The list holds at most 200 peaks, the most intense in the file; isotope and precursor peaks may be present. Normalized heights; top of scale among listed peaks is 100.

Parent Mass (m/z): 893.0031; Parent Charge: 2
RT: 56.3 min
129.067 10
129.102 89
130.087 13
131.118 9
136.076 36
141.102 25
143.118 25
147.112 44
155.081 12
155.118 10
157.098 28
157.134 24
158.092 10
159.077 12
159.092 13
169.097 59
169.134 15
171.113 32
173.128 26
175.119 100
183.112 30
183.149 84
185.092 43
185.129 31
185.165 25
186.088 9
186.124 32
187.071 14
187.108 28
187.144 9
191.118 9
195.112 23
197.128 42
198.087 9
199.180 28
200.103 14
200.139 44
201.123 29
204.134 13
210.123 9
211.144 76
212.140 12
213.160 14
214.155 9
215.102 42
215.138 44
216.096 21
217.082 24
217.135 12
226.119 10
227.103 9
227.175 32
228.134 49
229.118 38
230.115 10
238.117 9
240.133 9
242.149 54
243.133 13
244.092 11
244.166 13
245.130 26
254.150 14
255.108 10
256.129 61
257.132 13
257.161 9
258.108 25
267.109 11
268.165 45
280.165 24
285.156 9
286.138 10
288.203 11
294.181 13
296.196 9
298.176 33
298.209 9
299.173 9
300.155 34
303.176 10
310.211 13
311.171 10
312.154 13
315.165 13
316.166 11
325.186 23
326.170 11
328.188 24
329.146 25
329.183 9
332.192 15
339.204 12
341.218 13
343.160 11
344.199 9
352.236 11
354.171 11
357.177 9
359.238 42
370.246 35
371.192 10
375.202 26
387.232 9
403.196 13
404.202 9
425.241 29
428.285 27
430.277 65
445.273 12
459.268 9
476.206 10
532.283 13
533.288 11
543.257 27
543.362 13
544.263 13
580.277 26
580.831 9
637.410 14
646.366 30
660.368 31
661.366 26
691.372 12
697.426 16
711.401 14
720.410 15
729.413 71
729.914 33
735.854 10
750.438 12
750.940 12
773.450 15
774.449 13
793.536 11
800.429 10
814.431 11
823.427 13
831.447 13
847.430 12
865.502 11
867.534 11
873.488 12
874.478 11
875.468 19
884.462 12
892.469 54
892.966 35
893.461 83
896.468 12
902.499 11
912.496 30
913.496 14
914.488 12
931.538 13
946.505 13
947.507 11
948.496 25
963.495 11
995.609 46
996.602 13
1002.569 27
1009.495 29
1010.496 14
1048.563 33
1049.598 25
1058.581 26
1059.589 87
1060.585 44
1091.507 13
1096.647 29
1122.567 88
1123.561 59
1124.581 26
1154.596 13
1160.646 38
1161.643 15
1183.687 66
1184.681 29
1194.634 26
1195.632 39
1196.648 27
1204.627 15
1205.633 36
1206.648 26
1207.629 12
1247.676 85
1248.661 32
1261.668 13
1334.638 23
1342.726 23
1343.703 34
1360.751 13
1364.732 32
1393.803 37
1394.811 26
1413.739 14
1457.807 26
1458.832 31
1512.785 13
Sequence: VDIPLSTGAQM[+15.9949]LIAAIR
P(correct): 0.99
Also possible: none
Formula: C78H137N21O24S
Monoisotopic mass: 1783.9866 Da
Precursor error: +2.8 ppm
Bonds covered: 13 of 16
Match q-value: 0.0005
Protein match: LysR family transcriptional regulator (A6E75_11230, A0A2T9QF80)
Protein's organism: Salmonella enterica
Peak labels: {"158.092": "y1-NH3", "175.119": "y1", "187.108": "a2", "215.102": "b2", "230.115": "int. TGA", "280.165": "int. PLS-H2O", "288.203": "y2", "298.176": "int. PLS", "326.170": "int. DIP", "328.188": "b3", "359.238": "y3", "425.241": "b4", "430.277": "y4", "543.362": "y5", "580.831": "y11(2+)", "720.410": "y14-H2O(2+)", "729.413": "y14(2+)", "729.914": "y14(2+)+i", "867.534": "y8-CH4SO", "931.538": "y8", "1002.569": "y9", "1059.589": "y10", "1060.585": "y10+i", "1096.647": "y11-CH4SO", "1160.646": "y11", "1161.643": "y11+i", "1247.676": "y12", "1342.726": "y13-H2O", "1360.751": "y13", "1457.807": "y14"}

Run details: The sample is from Salmonella enterica subsp. enterica serovar Cerro. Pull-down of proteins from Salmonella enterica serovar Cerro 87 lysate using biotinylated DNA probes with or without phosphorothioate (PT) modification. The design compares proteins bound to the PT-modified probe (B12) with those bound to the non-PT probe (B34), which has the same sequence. Sample details: strain: Cerro 87; material: cell lysate pull-down; medium: LB; treatment: PT-modified DNA probe B12 pull-down. Proteolytic enzyme: trypsin. Source instrument: Q Exactive.